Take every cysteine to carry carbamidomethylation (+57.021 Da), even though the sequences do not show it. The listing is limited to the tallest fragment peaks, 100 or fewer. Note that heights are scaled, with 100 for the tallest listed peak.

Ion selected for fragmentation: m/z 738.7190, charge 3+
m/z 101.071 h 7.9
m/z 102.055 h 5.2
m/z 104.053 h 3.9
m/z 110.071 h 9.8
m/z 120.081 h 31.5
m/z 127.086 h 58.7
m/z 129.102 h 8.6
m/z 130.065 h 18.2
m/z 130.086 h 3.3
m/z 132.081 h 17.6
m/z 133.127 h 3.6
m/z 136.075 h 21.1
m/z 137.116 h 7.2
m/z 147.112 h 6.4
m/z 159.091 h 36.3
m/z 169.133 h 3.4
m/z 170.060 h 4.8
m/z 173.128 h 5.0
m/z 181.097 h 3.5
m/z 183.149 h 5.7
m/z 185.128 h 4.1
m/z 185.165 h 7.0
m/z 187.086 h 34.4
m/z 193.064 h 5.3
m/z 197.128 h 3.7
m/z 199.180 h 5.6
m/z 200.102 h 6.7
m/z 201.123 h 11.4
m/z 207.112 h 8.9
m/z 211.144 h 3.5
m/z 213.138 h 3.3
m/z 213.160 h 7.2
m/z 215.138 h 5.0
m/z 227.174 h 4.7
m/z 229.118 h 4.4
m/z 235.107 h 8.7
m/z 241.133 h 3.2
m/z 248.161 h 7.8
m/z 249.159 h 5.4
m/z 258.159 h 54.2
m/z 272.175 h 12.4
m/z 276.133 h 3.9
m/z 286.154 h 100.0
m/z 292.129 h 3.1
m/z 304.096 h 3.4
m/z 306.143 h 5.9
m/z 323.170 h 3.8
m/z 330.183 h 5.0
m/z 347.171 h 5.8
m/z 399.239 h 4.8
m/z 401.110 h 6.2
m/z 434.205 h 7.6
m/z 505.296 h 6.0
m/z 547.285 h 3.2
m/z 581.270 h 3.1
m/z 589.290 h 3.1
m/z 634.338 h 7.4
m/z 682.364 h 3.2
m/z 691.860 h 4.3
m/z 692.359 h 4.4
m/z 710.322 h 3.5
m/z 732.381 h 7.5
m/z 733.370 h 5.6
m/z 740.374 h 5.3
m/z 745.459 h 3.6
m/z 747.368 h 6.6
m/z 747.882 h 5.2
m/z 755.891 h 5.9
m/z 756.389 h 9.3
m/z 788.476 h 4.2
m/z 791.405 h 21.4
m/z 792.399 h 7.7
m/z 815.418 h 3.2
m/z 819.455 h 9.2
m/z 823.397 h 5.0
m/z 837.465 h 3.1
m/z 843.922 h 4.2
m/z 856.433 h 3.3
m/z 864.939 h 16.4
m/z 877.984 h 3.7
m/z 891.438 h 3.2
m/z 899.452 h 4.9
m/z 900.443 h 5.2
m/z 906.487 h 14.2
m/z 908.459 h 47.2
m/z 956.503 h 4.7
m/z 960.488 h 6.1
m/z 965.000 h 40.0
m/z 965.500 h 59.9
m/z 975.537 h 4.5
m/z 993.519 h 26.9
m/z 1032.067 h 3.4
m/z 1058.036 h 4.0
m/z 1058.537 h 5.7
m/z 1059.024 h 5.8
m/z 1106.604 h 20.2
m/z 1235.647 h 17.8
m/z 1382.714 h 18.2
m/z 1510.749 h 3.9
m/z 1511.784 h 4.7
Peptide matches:
1. VWISFAQFELSSGKEGSLTK 0.99
Modifications: none
Elemental formula: C102H156N24O31
Theoretical neutral mass: 2213.1368 Da
Error: -0.8 ppm
Bonds covered: 16 of 19
Protein: Crooked neck-like protein 1 (CRNKL1, Q9BZJ0)
Organism: Homo sapiens
Measured neutral mass: 2213.135 Da
Marked peaks: 147.112 (y(1)+); 248.161 (y(2)+); 505.296 (y(5)+); 634.338 (y(6)+); 819.455 (y(8)+); 906.487 (y(9)+); 993.519 (y(10)+); 1106.604 (y(11)+); 1235.647 (y(12)+); 1382.714 (y(13)+); 691.860 (y(13)++); 755.891 (y(14)++); 791.405 (y(15)++); 864.939 (y(16)++); 908.459 (y(17)++); 965.000 (y(18)++); 1058.036 (y(19)++); 286.154 (b(2)+); 399.239 (b(3)+); 129.102 (y(1)-H2O+); 130.086 (y(1)-NH3+); 856.433 (y(16)-NH3++); 899.452 (y(17)-H2O++); 258.159 (a(2)+); 173.128 (int IS-CO); 197.128 (int LT-H2O); 200.102 (int AQ); 201.123 (int IS); 207.112 (int SF-CO); 215.138 (int LT); 235.107 (int SF); 276.133 (int QF); 306.143 (int SFA); 347.171 (int FAQ); 434.205 (int SFAQ); 101.071 (imm(Q)); 102.055 (imm(E)); 120.081 (imm(F)); 159.091 (imm(W)); 692.359 (y(13)++ iso1); 756.389 (y(14)++ iso1); 965.500 (y(18)++ iso1); 1058.537 (y(19)++ iso1)

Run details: The sample was sourced from Homo sapiens. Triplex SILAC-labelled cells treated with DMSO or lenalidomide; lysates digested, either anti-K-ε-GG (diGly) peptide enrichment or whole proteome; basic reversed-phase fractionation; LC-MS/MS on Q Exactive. Recorded for this sample: extract: whole proteome; method: triplex SILAC (light/medium/heavy), basic reversed-phase fractionation, Q Exactive; silac mix: light lenalidomide 1 uM, medium lenalidomide 10 uM, heavy DMSO; fraction: 07. The protease used was trypsin. The fragmentation method was HCD.